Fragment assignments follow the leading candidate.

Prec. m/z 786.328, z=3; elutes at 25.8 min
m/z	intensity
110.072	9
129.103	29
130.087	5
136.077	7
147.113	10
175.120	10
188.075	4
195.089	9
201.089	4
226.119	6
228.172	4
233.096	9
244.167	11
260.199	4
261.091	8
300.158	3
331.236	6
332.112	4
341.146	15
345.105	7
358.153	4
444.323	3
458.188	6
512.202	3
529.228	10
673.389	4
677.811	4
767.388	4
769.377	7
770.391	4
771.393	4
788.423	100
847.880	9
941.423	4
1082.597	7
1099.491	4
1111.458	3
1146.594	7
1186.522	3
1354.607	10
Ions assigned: 147.113: y(1) +K, 244.167: y(2) +P, 769.377: y(6), 941.423: y(8) +GD, 1099.491: y(10) +SA, 1186.522: y(11) +S, 1354.607: y(13) +PA, 677.811: y(13)++, 847.880: y(16)++ +PQD, 261.091: b(2) +ME, 129.103: y(1)-H2O, 130.087: y(1)-NH3, 233.096: a(2), 332.112: int. TDD, 341.146: int. PQD, 110.072: immonium H
Candidate sequences:
- METDDAPQDPASSAGDHMQEPK | 90%
Intensity explained: 39%
Bonds covered: 9 of 21
Observed mass: 2355.962 Da
Stretches of unproven order: M1-E2, T3-A6, P7-D9, P10-A11, S13-A14, G15-D16, H17-E20

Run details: Protease for the digest: trypsin. The spectra were recorded with HCD fragmentation.